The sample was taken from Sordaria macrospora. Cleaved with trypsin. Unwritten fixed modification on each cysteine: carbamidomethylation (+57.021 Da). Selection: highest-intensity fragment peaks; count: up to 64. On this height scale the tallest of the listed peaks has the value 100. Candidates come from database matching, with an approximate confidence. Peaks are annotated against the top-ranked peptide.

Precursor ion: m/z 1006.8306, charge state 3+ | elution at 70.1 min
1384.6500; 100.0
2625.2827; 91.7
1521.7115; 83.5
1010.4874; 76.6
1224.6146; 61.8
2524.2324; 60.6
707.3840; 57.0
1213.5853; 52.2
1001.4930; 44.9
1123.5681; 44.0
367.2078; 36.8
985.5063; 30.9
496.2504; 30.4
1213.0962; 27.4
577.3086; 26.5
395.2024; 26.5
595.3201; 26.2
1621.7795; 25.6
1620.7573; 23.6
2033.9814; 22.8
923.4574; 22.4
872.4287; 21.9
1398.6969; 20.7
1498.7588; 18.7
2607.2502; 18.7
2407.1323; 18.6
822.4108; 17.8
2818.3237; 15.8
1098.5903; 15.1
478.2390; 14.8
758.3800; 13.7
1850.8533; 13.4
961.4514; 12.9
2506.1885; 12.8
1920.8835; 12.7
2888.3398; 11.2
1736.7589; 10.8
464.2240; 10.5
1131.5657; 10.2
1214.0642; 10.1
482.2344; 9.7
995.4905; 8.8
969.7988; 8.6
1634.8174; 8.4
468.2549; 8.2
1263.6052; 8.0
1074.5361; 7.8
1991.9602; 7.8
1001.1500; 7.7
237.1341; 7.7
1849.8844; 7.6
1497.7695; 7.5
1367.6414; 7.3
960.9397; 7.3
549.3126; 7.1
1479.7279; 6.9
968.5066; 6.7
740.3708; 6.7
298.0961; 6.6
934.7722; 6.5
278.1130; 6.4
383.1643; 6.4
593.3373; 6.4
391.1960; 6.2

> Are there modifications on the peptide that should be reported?
No modifications to list.

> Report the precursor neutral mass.
The calculation (m/z − 1.00728) × 3 returns 3017.470 Da.

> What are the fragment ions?
m/z 237.13: int. VH
m/z 278.11: int. YN
m/z 298.10: int. HC
m/z 367.21: a4
m/z 383.16: int. SGHT
m/z 391.20: int. YNL
m/z 395.20: b4
m/z 468.25: a5
m/z 478.24: b5-H2O
m/z 496.25: b5
m/z 577.31: b6-H2O
m/z 593.34: y5
m/z 595.32: b6
m/z 707.38: y6
m/z 740.37: b7-H2O
m/z 758.38: b7
m/z 822.41: y7
m/z 872.43: b8
m/z 923.46: y8
m/z 960.94: y17 2+
m/z 985.51: b9
m/z 1001.15: p-NH3 3+
m/z 1010.49: y9
m/z 1098.59: b10
m/z 1123.57: y10
m/z 1213.59: b22 2+
m/z 1224.61: y11
m/z 1367.64: y12-NH3
m/z 1384.65: y12
m/z 1398.70: b13
m/z 1497.77: b14
m/z 1521.71: y13
m/z 1620.76: y14
m/z 1634.82: b15
m/z 1920.88: y17
m/z 1991.96: b18-NH3
m/z 2033.98: y18
m/z 2407.13: y21-NH3
m/z 2506.19: y22-NH3
m/z 2607.25: y23-NH3
m/z 2818.32: y25
m/z 2888.34: y26-NH3

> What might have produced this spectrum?
ISGHTVYNLLANDVHCTLSTDNGTLFR
Est. probability: 0.99
Next best: none close

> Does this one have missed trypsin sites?
No missed sites.